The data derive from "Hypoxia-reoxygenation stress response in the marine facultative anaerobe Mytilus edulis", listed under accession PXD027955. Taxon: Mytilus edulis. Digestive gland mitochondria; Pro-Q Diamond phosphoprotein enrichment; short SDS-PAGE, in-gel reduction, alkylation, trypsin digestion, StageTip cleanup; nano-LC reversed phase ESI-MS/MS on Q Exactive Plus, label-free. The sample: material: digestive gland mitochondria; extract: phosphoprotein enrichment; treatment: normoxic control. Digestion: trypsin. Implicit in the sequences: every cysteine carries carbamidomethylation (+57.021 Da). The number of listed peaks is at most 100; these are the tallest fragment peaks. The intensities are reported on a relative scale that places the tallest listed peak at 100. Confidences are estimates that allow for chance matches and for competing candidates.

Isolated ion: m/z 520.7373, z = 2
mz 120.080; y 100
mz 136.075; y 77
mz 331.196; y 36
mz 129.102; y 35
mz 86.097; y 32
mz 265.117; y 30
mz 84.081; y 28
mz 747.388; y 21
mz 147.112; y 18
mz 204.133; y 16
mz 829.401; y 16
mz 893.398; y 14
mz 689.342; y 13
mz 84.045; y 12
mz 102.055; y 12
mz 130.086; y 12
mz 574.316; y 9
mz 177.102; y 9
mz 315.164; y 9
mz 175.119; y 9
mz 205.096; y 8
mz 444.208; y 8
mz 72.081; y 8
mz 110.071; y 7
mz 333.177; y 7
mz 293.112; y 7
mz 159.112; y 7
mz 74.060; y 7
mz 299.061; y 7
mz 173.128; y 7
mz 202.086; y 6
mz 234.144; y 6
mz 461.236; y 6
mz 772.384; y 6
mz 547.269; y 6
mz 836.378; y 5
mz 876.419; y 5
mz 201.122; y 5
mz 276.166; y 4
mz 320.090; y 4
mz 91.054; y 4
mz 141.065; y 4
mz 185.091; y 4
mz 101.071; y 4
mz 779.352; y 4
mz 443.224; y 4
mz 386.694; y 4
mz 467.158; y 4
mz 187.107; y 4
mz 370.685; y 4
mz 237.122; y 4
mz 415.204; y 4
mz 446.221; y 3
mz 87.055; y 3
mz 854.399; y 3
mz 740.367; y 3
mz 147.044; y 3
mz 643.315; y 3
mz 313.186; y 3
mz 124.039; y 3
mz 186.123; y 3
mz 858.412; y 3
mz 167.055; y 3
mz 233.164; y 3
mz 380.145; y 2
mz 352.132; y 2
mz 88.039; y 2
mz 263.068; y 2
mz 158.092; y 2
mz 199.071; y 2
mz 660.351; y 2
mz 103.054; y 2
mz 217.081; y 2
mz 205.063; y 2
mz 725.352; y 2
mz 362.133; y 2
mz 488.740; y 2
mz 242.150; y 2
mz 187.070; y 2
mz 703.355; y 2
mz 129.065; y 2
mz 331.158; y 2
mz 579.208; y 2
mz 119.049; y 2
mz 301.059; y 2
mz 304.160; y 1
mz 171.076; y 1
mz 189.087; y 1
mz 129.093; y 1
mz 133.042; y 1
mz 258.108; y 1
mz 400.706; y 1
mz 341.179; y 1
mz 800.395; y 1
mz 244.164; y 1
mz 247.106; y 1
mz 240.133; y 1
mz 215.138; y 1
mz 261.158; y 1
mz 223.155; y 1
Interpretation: FGM[Oxidation]DLQEGK [firm]
Mods: oxidation on M3
Theoretical neutral mass: 1039.4644 Da
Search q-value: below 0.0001
From protein: ERGIC1 (MEDL_16667, A0A8S3QZH7)
Location: 154-162
Species: Mytilus edulis
Stretches of unproven order: none
Ions assigned:
imm(E-H2O): 84.05
imm(K-NH3): 84.08
imm(L/I): 86.10
imm(D): 88.04
imm(Q): 101.07
imm(E): 102.06
imm(F): 120.08
y1-H2O: 129.10
y1-NH3: 130.09
y1: 147.11
a2: 177.10
y2-H2O: 186.12
y2-NH3: 187.11
y2: 204.13
b2: 205.10
y3-H2O: 315.16
internal GM[Oxidation]D: 320.09
y3: 333.18
b3: 352.13
y4-H2O: 443.22
y4-NH3: 444.21
y4: 461.24
b4: 467.16
p-CH4SO++: 488.74
y5: 574.32
y6: 689.34
y7-CH4SO: 772.38
y8-CH4SO: 829.40
y7: 836.38
y8: 893.40
Probable co-eluting peptide: YESLTDPSK (2+), giving y2 234.14, b2 293.11, y3 331.20, b3 380.15, y4 446.22, y5 547.27, y6 660.35, y7 747.39